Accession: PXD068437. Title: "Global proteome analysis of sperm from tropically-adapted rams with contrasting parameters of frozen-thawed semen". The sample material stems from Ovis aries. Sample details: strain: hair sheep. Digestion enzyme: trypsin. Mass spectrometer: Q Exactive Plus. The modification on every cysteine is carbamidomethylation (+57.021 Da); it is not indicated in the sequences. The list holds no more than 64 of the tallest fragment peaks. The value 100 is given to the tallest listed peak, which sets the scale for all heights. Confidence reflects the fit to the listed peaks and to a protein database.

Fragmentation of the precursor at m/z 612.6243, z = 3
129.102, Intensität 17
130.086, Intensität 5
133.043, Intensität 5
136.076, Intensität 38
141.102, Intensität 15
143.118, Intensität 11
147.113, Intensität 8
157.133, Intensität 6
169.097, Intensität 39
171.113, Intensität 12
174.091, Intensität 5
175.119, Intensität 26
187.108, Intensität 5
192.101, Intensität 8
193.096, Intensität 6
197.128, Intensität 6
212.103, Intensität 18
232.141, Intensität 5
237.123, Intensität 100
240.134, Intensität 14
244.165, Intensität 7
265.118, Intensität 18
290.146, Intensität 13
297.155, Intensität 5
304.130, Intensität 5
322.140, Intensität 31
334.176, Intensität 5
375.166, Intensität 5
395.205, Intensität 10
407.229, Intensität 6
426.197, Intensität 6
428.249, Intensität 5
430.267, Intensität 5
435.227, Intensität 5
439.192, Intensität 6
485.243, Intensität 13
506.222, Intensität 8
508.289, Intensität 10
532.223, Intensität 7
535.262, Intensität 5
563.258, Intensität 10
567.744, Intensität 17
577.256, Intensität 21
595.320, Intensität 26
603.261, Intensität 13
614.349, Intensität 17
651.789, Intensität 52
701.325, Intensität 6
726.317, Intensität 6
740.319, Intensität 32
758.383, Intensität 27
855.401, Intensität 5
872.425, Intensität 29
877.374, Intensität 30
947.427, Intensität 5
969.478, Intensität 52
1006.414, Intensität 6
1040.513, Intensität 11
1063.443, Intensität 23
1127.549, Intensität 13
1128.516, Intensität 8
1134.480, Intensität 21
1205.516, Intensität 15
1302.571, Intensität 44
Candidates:
#1 TYGLVPAAGEHYASEDR, 0.99
PTMs: none; Chemical formula: C80H118N22O28; Theoretical neutral mass: 1834.8486 Da; Precursor mass error: +1.3 ppm; Matched intensity: 66%; Cleavages seen: 14 of 16; Neutral mass: 1834.851 Da; Stretches of unproven order: T1-Y2, S14-E15
Ion assignments: 136.076 imm(Y), 141.102 int. PA-CO, 143.118 int. GL-CO, 169.097 int. PA, 171.113 int. GL, 175.119 y1+, 197.128 int. VP, 237.123 a2+, 240.134 int. PAA, 265.118 b2+, 290.146 y2+, 297.155 int. PAAG, 304.130 b3-H2O+, 322.140 b3+, 334.176 int. YGL, 407.229 a4+, 426.197 int. PAAGE, 435.227 b4+, 439.192 y7++, 506.222 y4+, 532.223 y9++, 563.258 int. PAAGEH, 567.744 y10++, 577.256 y5+, 603.261 y11++, 651.789 y12++, 701.325 y13++, 740.319 y6+, 877.374 y7+, 1006.414 y8+, 1063.443 y9+, 1134.480 y10+, 1205.516 y11+, 1302.571 y12+